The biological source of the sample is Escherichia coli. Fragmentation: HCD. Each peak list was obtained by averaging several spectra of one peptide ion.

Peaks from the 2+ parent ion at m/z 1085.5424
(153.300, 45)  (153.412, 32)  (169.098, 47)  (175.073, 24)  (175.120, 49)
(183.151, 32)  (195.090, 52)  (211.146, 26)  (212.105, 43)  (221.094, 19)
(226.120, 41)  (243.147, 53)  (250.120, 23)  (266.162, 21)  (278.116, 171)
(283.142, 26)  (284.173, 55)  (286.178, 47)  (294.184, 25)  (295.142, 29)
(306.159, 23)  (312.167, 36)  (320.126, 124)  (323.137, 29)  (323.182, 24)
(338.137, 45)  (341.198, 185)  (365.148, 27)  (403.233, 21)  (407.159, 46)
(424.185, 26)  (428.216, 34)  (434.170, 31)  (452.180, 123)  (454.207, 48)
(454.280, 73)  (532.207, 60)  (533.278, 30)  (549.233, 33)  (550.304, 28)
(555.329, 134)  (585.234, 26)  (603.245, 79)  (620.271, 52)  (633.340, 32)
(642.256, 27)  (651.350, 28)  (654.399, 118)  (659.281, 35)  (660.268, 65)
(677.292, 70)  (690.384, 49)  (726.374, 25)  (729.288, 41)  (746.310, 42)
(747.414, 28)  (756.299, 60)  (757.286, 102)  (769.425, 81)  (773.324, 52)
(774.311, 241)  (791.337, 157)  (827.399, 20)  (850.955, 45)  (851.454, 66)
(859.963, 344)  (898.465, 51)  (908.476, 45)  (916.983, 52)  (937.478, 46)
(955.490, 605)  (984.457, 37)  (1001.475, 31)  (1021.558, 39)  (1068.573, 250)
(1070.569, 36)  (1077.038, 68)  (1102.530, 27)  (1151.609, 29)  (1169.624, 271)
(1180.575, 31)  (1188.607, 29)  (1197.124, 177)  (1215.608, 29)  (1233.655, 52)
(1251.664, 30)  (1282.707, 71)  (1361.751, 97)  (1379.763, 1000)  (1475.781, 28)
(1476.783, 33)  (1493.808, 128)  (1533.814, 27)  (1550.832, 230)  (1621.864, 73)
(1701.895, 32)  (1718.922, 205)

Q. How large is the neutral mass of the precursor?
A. Subtract 1.00728 from the m/z and multiply the result by 2: 2169.070 Da.

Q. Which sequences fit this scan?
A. SSYNPAGNPLTIGEDVTIGHK
Confidence: 0.99
Runners-up: nothing close

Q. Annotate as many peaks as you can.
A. {"y13": 1379.76, "y9": 955.49, "y17²⁺": 859.96, "y11": 1169.62, "y10": 1068.57, "b8-NH3": 774.31, "y15": 1550.83, "y17": 1718.92, "y3": 341.20, "int YN": 278.12, "b8": 791.34, "y5": 555.33, "y14": 1493.81, "b3-H2O": 320.13, "b4": 452.18, "y6": 654.40, "y13-H2O": 1361.75, "y7": 769.43, "b6-NH3": 603.25, "y4": 454.28, "y16": 1621.86, "y12": 1282.71, "b7": 677.29, "parent-NH3²⁺": 1077.04, "y17-NH3²⁺": 851.45, "b7-NH3": 660.27, "b5-NH3": 532.21, "y2": 284.17, "int GH": 195.09, "b6": 620.27, "y18²⁺": 916.98, "b8-H2O": 773.32, "y8": 898.47, "y13²⁺": 690.38, "int PA": 169.10, "y9-H2O": 937.48, "b3": 338.14, "y17-H2O²⁺": 850.96, "y18-NH3²⁺": 908.48, "int NP": 212.11, "int PAG": 226.12, "b10-NH3": 984.46, "b7-H2O": 659.28, "y14-NH3": 1476.78, "b5": 549.23, "y12-NH3²⁺": 633.34, "y17-NH3": 1701.90, "int PL-CO": 183.15, "b10": 1001.48, "b4-H2O": 434.17, "y11-H2O": 1151.61, "b12": 1215.61, "int PAGNPL": 550.30, "y15-NH3": 1533.81, "b11": 1102.53, "int SYN": 365.15, "int PL": 211.15, "a4": 424.19, "int NPA": 283.14, "b2": 175.07, "y3-H2O": 323.18, "int YN-CO": 250.12, "y2-H2O": 266.16}